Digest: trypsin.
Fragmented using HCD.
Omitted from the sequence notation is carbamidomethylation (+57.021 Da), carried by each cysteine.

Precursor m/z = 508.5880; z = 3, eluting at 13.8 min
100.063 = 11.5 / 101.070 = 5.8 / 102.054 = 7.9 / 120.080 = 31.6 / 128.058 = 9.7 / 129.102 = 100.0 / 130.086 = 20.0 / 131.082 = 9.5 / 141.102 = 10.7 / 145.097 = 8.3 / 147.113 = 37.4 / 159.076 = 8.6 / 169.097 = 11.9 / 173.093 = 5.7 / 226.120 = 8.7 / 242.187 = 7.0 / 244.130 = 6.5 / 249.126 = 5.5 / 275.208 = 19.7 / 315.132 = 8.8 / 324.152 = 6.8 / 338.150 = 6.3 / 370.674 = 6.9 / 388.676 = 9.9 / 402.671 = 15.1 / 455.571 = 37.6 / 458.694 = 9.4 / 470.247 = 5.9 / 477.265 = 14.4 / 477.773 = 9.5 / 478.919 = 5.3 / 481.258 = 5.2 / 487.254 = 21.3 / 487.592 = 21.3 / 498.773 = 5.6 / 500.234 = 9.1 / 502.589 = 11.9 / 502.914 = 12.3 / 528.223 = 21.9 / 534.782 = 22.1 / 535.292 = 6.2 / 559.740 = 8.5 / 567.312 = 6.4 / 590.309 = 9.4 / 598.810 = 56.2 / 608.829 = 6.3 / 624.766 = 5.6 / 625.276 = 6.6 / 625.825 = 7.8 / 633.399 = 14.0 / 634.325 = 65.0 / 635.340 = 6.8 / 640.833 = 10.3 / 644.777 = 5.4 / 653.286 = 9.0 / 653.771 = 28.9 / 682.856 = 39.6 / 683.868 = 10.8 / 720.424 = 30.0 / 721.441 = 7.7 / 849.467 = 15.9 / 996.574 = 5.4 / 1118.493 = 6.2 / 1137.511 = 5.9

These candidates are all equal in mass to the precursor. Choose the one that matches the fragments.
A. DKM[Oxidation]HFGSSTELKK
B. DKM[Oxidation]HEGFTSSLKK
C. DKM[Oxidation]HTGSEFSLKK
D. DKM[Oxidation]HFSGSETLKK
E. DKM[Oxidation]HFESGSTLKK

Answer: E
Matching the b and y ions to the spectrum gives 9 for A, 7 for B, 7 for C, 9 for D and 11 for E.

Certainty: 99%
Assignments: 102.054: Imm-E | 120.080: Imm-F | 129.102: y(1)-H2O | 130.086: y(1)-NH3 | 147.113: y(1) | 226.120: b(2)-H2O | 244.130: b(2) | 275.208: y(2) | 338.150: b(5)^2 | 402.671: b(6)^2 | 470.247: y(12)^3 | 487.254: precursor-CH4SO^3 | 487.592: precursor-CH4SO^3+i | 498.773: y(9)^2 | 502.589: precursor-H2O^3 | 502.914: precursor-NH3^3 | 528.223: b(4) | 559.740: b(10)-H2O^2 | 625.276: b(11)^2 | 633.399: y(6) | 720.424: y(7) | 849.467: y(8)